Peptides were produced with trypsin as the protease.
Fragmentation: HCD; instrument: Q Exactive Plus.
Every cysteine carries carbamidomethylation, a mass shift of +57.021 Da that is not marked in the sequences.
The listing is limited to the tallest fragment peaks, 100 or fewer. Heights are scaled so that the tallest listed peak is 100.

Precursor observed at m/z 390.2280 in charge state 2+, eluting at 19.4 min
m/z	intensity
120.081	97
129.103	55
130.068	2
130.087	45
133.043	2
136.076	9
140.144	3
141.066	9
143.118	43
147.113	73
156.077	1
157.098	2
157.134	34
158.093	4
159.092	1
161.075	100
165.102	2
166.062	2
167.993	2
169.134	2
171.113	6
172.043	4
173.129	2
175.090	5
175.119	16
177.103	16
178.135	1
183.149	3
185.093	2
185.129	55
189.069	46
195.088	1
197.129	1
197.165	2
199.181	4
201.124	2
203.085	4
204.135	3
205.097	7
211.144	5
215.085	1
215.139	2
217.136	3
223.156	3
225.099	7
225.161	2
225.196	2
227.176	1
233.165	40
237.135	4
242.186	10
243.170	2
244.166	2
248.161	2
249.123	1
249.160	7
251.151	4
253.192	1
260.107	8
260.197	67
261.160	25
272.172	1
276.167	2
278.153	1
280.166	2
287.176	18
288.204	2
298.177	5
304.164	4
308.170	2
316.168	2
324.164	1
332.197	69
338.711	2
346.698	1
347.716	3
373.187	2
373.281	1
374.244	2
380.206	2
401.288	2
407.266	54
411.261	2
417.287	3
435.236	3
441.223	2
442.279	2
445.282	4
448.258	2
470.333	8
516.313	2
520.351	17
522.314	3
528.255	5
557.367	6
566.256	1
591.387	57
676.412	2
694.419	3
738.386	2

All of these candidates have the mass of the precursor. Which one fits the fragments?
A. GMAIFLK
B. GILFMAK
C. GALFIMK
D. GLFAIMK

A: GMAIFLK.

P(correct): 95%
Ions assigned: y1 at 147.113, y2 at 260.197, y3 at 407.266, y4 at 520.351, y5 at 591.387, b2 at 189.069, b3 at 260.107, b4 at 373.187, y1-H2O at 129.103, y1-NH3 at 130.087, y2-H2O at 242.186, y2-NH3 at 243.170, a2 at 161.075, internal-AI-CO at 157.134, internal-MA-CO at 175.090, internal-AI at 185.129, internal-MA at 203.085, internal-IF-CO at 233.165, internal-IF at 261.160, internal-MAI at 316.168, internal-AIF at 332.197, internal-IFL at 374.244, internal-AIFL at 445.282, F immonium at 120.081